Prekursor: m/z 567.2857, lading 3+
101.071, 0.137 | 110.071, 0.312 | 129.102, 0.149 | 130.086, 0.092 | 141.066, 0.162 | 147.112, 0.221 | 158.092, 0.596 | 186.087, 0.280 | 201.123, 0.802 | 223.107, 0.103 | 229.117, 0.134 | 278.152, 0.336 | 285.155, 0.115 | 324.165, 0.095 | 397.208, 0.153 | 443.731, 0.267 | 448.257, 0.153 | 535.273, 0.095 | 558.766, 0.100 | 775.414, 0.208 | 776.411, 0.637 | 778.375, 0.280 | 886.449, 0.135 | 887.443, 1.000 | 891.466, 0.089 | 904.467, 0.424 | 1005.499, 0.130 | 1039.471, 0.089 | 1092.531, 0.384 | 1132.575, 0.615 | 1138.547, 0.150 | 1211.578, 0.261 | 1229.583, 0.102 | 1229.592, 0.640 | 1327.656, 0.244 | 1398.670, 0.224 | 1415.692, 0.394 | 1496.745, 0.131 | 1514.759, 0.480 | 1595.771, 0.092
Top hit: NAVSVHSNLNSEAVMK (99%)
Molecular formula: C70H118N22O25S; Backbone bonds with an ion: 10 of 15; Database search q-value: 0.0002; Measured neutral mass: 1698.835 Da; Order not shown by the fragments: N1-A2, S4-V5, N10-E12, A13-V14
Annotated peaks:
101.071, 0.137 [n/a] | 110.071, 0.312 [imm H] | 129.102, 0.149 [y_1-18] | 130.086, 0.092 [y_1-17] | 141.066, 0.162 [n/a] | 147.112, 0.221 [y_1] | 158.092, 0.596 [a_2] | 186.087, 0.280 [b_2] | 201.123, 0.802 [n/a] | 223.107, 0.103 [n/a] | 229.117, 0.134 [n/a] | 278.152, 0.336 [y_2] | 285.155, 0.115 [b_3] | 324.165, 0.095 [internal SVH] | 397.208, 0.153 [n/a] | 443.731, 0.267 [n/a] | 448.257, 0.153 [y_4] | 535.273, 0.095 [n/a] | 558.766, 0.100 [n/a] | 775.414, 0.208 [n/a] | 776.411, 0.637 [n/a] | 778.375, 0.280 [y_7] | 886.449, 0.135 [n/a] | 887.443, 1.000 [n/a] | 891.466, 0.089 [y_8] | 904.467, 0.424 [b_9-18] | 1005.499, 0.130 [y_9] | 1039.471, 0.089 [n/a] | 1092.531, 0.384 [y_10] | 1132.575, 0.615 [n/a] | 1138.547, 0.150 [n/a] | 1211.578, 0.261 [y_11-18] | 1229.583, 0.102 [n/a] | 1229.592, 0.640 [y_11] | 1327.656, 0.244 [n/a] | 1398.670, 0.224 [y_13-17] | 1415.692, 0.394 [y_13] | 1496.745, 0.131 [y_14-18] | 1514.759, 0.480 [y_14] | 1595.771, 0.092 [n/a]

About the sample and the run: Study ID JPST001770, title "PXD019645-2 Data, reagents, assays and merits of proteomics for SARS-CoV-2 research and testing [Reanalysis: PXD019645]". The proteins were cleaved with trypsin. MS instrument: Orbitrap Fusion Lumos.